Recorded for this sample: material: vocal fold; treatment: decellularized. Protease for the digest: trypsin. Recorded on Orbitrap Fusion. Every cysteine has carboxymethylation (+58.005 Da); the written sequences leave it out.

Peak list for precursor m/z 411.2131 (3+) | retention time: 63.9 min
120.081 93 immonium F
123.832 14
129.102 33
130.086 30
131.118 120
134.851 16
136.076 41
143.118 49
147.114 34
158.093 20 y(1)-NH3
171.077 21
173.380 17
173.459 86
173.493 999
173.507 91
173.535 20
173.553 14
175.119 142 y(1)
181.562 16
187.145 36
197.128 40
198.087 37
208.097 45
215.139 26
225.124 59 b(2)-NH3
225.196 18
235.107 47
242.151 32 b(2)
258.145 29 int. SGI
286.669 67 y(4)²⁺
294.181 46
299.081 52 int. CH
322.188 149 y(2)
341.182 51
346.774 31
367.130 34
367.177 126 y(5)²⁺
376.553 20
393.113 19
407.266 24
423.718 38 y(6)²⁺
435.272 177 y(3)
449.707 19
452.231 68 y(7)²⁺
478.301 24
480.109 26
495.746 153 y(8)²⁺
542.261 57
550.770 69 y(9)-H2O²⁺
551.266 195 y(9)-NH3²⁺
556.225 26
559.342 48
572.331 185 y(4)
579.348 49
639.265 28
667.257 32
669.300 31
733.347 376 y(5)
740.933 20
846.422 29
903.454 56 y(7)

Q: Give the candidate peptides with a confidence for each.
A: LQSGICHLFR
Conf.: 99%
Alternatives: none

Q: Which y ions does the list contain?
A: y1, y2, y3, y4, y5, y6, y7 and y8.

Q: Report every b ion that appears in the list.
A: b2.

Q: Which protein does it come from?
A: Aspartate--tRNA ligase, cytoplasmic (F1S0D9), residues 198 to 207 (shared; other genes: 13).